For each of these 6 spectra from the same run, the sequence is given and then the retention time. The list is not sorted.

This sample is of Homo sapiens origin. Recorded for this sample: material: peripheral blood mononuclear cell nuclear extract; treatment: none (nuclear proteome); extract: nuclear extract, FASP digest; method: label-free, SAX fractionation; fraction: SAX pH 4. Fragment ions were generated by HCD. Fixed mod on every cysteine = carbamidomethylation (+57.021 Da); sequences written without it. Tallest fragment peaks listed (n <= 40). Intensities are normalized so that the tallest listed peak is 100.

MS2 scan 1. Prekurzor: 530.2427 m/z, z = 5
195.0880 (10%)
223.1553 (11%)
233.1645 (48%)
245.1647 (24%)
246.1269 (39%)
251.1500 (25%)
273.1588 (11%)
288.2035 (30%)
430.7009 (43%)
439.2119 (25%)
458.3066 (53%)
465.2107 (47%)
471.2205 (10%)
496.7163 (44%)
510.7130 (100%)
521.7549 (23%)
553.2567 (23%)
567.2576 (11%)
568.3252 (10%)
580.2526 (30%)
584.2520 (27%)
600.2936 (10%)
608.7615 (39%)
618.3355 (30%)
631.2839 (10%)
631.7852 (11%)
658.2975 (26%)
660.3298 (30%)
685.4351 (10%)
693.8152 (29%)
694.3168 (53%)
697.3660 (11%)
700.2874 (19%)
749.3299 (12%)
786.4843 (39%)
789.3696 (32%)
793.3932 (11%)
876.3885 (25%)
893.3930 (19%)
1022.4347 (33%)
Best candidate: HLEIHDDCLQAVGHECDCGLLR [confident]
Ions assigned: internal-GH (195.0880); a2 (223.1553); b2 (251.1500); y2 (288.2035); b7^2 (430.7009); y4 (458.3066); b8^2 (510.7130); b9^2 (567.2576); y9^2 (580.2526); y10^2 (608.7615); y5 (618.3355); b10^2 (631.2839); b10^2 13C (631.7852); y11^2 (658.2975); y12^2 (693.8152); y13-17^2 (749.3299); y7 (893.3930); y8 (1022.4347)
tR = 97.7 min

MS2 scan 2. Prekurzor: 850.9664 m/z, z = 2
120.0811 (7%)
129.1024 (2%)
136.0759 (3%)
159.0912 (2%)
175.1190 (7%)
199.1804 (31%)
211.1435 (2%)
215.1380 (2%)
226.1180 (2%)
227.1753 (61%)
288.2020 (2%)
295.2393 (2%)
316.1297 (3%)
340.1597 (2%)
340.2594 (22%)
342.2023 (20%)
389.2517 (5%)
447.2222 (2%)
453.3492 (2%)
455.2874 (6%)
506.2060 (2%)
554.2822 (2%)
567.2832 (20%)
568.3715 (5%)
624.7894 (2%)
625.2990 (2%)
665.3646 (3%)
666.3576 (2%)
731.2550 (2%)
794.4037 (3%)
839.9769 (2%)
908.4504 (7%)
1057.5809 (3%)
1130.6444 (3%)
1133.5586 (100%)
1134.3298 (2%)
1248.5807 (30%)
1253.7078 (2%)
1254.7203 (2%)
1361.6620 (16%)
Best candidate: LLILDPQNEFETLR [confident]
Ions assigned: F immonium (120.0811); y1 (175.1190); a2 (199.1804); internal-TL (215.1380); internal-PQ (226.1180); b2 (227.1753); y2 (288.2020); internal-PQN (340.1597); b3 (340.2594); internal-ILD (342.2023); y3 (389.2517); b4 (453.3492); internal-LILD (455.2874); y9^2 (567.2832); b5 (568.3715); y10^2 (624.7894); y5 (665.3646); y6 (794.4037); y7 (908.4504); y9 (1133.5586); y10 (1248.5807); y11 (1361.6620)
tR = 201.8 min

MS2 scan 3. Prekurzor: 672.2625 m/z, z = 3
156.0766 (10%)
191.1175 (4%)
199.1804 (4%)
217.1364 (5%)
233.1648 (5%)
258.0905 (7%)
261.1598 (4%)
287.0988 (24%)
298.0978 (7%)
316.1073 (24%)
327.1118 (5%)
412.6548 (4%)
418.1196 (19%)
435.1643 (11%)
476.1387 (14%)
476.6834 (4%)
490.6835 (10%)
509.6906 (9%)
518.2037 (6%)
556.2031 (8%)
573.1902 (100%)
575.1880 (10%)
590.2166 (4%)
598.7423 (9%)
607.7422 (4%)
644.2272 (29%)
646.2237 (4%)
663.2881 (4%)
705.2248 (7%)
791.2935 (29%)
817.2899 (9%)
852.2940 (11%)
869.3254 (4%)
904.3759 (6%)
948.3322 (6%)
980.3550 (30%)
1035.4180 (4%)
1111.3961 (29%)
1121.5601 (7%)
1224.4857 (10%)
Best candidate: YCEHDFQMLFAPCCH [confident]
Ions assigned: y1 (156.0766); internal-LF-28 (233.1648); internal-PC (258.0905); internal-LF (261.1598); y4^2 (287.0988); y2-18 (298.0978); y2 (316.1073); internal-PCC (418.1196); y3 (476.1387); b7^2 (490.6835); b8^2 (556.2031); y4 (573.1902); y5 (644.2272); b5 (705.2248); y6 (791.2935); b6 (852.2940); y7 (904.3759); b7 (980.3550); y8 (1035.4180); b8 (1111.3961); b9 (1224.4857)
tR = 147.3 min

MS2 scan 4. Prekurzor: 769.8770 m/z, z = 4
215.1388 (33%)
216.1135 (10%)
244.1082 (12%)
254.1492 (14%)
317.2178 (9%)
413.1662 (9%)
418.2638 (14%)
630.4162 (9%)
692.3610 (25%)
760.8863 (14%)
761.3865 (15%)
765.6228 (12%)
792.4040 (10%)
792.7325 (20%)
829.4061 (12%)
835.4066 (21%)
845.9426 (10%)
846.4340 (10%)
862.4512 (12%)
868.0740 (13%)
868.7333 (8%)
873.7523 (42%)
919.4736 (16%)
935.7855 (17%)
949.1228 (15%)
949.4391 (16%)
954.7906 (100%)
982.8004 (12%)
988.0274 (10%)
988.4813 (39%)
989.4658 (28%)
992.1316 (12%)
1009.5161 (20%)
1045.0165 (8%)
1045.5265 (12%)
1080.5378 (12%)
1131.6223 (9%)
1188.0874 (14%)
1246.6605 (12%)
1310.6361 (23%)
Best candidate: LTGWDESQANHFAVHHDEEKDVITGLK [confident]
Ions assigned: b2 (215.1388); internal-GW-28 (216.1135); internal-GW (244.1082); b3-18 (254.1492); y3 (317.2178); y4 (418.2638); y6 (630.4162); y12^2 (692.3610); y13^2 (760.8863); y13^2 13C (761.3865); precursor-17^4 (765.6228); y21^3 (792.4040); y21^3 13C (792.7325); y22^3 (835.4066); y15^2 (845.9426); y23^3 (873.7523); y16^2 (919.4736); y24^3 (935.7855); y25^3 (954.7906); y26^3 (988.4813); y18^2 (1045.0165); y18^2 13C (1045.5265); y19^2 (1080.5378); y10 (1131.6223); y21^2 (1188.0874); y11 (1246.6605)
tR = 99.8 min

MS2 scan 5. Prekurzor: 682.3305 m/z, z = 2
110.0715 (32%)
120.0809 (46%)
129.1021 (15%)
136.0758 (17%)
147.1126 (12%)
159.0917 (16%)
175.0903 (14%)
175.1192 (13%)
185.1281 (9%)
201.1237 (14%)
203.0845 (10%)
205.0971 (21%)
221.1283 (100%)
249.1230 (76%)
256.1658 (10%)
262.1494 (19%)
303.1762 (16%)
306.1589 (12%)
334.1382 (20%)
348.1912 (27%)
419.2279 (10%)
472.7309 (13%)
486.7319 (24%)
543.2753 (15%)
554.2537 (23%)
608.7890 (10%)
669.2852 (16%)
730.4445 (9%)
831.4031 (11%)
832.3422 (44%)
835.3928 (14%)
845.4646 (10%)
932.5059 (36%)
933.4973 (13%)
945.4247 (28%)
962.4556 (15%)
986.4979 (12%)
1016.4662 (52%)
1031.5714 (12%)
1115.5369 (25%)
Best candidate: TFVALYDYESR [confident]
Ions assigned: F immonium (120.0809); Y immonium (136.0758); y1 (175.1192); internal-AL (185.1281); a2 (221.1283); b2 (249.1230); y2 (262.1494); b3 (348.1912); b4 (419.2279); y4 (554.2537); y5 (669.2852); y6 (832.3422); y7 (945.4247); y8 (1016.4662); y9 (1115.5369)
tR = 114.9 min

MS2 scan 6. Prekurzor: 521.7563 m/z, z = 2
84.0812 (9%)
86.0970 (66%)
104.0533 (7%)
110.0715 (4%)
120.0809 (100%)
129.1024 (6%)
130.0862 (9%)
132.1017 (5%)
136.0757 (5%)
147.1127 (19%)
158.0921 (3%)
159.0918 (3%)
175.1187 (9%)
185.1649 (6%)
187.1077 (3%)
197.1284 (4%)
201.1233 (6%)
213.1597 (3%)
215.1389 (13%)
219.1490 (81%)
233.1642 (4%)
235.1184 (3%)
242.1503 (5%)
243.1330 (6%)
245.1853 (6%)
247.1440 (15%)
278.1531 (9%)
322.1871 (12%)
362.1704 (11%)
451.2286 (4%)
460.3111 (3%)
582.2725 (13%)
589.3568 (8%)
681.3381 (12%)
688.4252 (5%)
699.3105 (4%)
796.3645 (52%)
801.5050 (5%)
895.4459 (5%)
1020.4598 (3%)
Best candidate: FVDVMEFR [confident]
Ions assigned: M immonium (104.0533); F immonium (120.0809); y1-17 (158.0921); y1 (175.1187); a2 (219.1490); b2 (247.1440); y2 (322.1871); b3 (362.1704); y3 (451.2286); y4 (582.2725); y5 (681.3381); y6 (796.3645)
tR = 122.5 min